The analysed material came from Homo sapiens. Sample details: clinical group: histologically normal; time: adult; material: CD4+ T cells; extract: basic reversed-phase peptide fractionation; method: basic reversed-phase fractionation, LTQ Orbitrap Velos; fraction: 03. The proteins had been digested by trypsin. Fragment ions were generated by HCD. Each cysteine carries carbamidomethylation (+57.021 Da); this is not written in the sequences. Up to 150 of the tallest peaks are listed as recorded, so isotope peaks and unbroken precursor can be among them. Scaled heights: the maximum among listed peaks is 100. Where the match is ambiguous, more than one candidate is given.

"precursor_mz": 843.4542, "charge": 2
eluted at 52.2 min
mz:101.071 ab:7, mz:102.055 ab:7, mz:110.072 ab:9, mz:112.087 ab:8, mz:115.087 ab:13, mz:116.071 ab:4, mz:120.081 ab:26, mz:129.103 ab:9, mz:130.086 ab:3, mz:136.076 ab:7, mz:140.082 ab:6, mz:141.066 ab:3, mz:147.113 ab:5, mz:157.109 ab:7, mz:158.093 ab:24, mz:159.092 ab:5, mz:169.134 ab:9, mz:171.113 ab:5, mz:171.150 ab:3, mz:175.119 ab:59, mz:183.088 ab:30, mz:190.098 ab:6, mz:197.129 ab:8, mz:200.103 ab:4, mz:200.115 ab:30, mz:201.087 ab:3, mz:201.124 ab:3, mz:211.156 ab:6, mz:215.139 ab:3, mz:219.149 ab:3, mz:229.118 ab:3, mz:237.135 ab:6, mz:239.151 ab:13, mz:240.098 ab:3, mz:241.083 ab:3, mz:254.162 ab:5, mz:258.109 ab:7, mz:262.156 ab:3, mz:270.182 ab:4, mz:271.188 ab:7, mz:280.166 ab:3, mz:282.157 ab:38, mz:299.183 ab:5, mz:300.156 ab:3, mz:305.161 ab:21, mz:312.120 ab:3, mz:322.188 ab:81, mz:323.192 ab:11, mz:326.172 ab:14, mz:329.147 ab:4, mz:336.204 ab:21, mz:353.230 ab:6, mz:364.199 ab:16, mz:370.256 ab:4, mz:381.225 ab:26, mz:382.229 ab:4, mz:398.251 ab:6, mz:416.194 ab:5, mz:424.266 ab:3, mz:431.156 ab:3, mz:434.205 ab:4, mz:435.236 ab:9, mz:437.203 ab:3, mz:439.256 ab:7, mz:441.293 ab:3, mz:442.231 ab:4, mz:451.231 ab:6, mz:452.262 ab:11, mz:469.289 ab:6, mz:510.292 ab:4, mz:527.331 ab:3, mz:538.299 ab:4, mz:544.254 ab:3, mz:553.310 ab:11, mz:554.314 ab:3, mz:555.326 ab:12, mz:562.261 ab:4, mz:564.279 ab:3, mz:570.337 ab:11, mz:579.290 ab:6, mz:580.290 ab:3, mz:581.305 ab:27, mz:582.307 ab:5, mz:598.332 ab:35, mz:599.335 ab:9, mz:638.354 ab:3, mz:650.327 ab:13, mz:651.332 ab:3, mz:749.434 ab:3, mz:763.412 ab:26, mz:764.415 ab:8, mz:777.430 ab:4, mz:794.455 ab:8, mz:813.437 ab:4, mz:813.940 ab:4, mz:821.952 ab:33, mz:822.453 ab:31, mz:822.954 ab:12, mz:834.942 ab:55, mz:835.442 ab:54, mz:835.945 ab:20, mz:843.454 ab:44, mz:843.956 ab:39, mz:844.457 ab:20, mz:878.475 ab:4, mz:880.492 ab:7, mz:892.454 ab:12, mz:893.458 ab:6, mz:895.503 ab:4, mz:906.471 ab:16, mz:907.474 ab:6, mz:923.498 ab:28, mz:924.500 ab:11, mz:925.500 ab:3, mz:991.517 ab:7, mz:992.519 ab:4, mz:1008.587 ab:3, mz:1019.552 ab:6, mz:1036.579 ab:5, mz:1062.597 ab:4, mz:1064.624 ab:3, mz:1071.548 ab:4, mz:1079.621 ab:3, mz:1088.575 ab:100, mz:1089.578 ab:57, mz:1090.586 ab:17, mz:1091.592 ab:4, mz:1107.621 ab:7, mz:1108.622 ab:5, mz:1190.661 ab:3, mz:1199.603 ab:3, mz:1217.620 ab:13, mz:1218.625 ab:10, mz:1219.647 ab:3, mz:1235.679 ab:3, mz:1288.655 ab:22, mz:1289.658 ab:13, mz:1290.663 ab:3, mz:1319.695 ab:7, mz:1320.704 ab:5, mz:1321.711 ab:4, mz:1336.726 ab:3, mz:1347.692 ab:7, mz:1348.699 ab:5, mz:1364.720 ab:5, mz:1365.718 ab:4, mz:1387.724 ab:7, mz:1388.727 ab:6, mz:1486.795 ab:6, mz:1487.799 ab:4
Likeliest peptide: (+43.01)-RVVAEPVELAQEFR
Confidence in the match: 0.99
Calculated monoisotopic mass: 1684.8897 Da; Share of listed intensity explained: 77%; Protein match: NADH dehydrogenase [ubiquinone] iron-sulfur protein 3, mitochondrial (NDUFS3, O75489); Taxon: Homo sapiens; Neutral mass: 1684.894 Da; Order not fixed by the main ion series: none
Peak annotations:
mz,ion
1088.575,y9
322.188,y2
175.119,y1
1089.578,y9 M+1
834.942,parent-NH3^2
835.442,parent-NH3^2 M+1
843.454,parent^2
843.956,parent^2 M+1
282.157,b2-NH3
598.332,b5
200.115,b1
923.498,b8
581.305,b5-NH3
381.225,b3-NH3
763.412,y6
120.081,imm. F
158.093,y1-NH3
1288.655,y11
305.161,y2-NH3
844.457,parent^2 M+2
835.945,parent-NH3^2 M+2
1090.586,y9 M+2
906.471,b8-NH3
326.172,internal EPV
1217.620,y10
1289.658,y11 M+1
650.327,y5
892.454,y7
452.262,b4-NH3
323.192,y2 M+1
924.500,b8 M+1
570.337,a5
1218.625,y10 M+1
169.134,internal PV-CO
599.335,b5 M+1
794.455,b7
764.415,y6 M+1
112.087,imm. R-NH3
197.129,internal PV
258.109,internal QE
439.256,internal PVEL
157.109,y1-H2O
101.071,imm. Q
1347.692,b12-NH3
102.055,imm. E
1107.621,b10
991.517,y8
1387.724,y12
271.188,a2
893.458,y7 M+1
1388.727,y12 M+1
907.474,b8-NH3 M+1
579.290,y4
469.289,b4
398.251,b3
1019.552,b9-NH3
1486.795,y13
451.231,y3
1348.699,b12-NH3 M+1
1364.720,b12
299.183,b2
1036.579,b9
582.307,b5-NH3 M+1
1108.622,b10 M+1
171.113,internal VA
895.503,a8
270.182,internal VVA
329.147,internal AQE
562.261,y4-NH3
434.205,y3-NH3
442.231,internal ELAQ
200.103,internal AQ
370.256,a3
1071.548,y9-NH3
1091.592,y9 M+3
1487.799,y13 M+1
777.430,b7-NH3
1365.718,b12 M+1
510.292,internal PVELA
382.229,b3-NH3 M+1
992.519,y8 M+1
1290.663,y11 M+2
229.118,internal VE
1008.587,a9
1199.603,y10-H2O
441.293,a4
201.087,internal AE
300.156,internal VAE
1336.726,a12
651.332,y5 M+1
240.098,internal QE-H2O
925.500,b8 M+2
1235.679,b11
638.354,internal PVELAQ
1079.621,a10
201.124,internal VE-CO
580.290,y4 M+1